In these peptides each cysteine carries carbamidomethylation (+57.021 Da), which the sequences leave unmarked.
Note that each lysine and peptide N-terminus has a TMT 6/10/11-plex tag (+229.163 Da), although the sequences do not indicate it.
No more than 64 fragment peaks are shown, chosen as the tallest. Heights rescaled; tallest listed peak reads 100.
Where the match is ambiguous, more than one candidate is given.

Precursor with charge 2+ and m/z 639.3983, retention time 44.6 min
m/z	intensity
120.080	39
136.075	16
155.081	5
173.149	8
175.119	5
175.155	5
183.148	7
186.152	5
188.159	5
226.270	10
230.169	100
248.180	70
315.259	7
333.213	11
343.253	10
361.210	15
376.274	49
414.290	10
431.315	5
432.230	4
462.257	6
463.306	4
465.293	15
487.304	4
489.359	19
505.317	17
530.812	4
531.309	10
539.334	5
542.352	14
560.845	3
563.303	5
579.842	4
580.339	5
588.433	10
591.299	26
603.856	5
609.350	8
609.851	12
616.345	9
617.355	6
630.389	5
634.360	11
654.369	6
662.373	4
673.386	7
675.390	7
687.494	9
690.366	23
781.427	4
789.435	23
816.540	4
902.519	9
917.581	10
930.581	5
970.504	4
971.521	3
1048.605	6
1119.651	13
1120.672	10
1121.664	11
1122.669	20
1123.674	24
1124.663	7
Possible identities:
1. MTEVVLK (confidence 0.99)
Modifications: only the fixed ones
Molecular formula: C52[13C]8H106N10[15N]2O15S
Calculated monoisotopic mass: 1276.7830 Da
Precursor mass error: -0.8 ppm
Intensity explained: 40%
Protein: Nesprin-2 (SYNE2, Q8WXH0)
Neutral mass: 1276.782 Da
Identified fragments:
* 230.169 = whole tag
* 333.213 = a1+
* 361.210 = b1+
* 376.274 = y1+
* 462.257 = b2+
* 489.359 = y2+
* 563.303 = a3+
* 591.299 = b3+
* 630.389 = parent-H2O++
* 662.373 = a4+
* 687.494 = y4+
* 690.366 = b4+
* 789.435 = b5+
* 816.540 = y5+
* 902.519 = b6+
* 917.581 = y6+

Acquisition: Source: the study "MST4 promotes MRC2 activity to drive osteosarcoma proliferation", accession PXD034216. Organism: Homo sapiens. Digestion: trypsin. The fragmentation method was HCD, and the measurements were made on Orbitrap Fusion.